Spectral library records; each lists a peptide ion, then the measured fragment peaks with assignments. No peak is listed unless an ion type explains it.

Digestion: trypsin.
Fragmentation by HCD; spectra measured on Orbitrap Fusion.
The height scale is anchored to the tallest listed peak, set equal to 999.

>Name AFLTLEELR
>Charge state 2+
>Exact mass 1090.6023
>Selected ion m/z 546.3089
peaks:
120.081 -> 655 "imm F",
158.092 -> 40 "y1-NH3",
175.119 -> 156 "y1",
187.144 -> 137 "int. LT-CO",
191.118 -> 999 "a2",
197.129 -> 57 "int. LT-H2O",
215.139 -> 160 "int. LT",
219.113 -> 561 "b2",
233.165 -> 93 "int. FL-CO",
243.134 -> 43 "int. LE",
259.092 -> 29 "int. EE",
261.160 -> 26 "int. FL",
271.177 -> 57 "y2-NH3",
288.203 -> 277 "y2",
332.197 -> 60 "b3",
372.176 -> 36 "int. LEE",
400.220 -> 24 "y3-NH3",
415.235 -> 42 "b4-H2O",
417.246 -> 126 "y3",
433.244 -> 35 "b4",
473.225 -> 37 "int. TLEE",
528.278 -> 30 "y4-H2O",
529.263 -> 33 "y4-NH3",
659.372 -> 498 "y5",
742.409 -> 46 "y6-H2O",
760.419 -> 955 "y6",
855.492 -> 105 "y7-H2O",
873.503 -> 654 "y7"
Estimated confidence: very strong